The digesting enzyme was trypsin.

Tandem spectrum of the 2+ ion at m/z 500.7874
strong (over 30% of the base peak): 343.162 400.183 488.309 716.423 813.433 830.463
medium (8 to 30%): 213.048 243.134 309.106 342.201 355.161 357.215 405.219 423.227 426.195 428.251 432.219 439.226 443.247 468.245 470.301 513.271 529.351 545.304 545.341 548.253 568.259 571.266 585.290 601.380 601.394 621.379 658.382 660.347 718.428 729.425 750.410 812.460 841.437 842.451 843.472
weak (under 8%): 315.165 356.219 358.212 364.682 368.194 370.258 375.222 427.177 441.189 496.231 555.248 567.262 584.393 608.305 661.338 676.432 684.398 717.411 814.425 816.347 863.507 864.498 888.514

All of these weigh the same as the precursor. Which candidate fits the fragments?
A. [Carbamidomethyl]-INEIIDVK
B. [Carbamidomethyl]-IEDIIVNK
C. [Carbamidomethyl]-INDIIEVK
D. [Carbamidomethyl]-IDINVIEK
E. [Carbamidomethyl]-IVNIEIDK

Answer: C, [Carbamidomethyl]-INDIIEVK. Matching b and y ions: 2 for A, 1 for B, 7 for C, 3 for D and 2 for E.

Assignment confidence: fairly confident, 90%
What each peak is: 375.222 = y3 +EVK | 488.309 = y4 +I | 601.394 = y5 +I | 716.423 = y6 +D | 830.463 = y7 +N | 400.183 = b3 +[Carbamidomethyl]-IND | 513.271 = b4 +I | 357.215 = y3-H2O | 470.301 = y4-H2O | 812.460 = y7-H2O | 813.433 = y7-NH3 | 342.201 = DII internal | 343.162 = NDI internal | 356.219 = IIE internal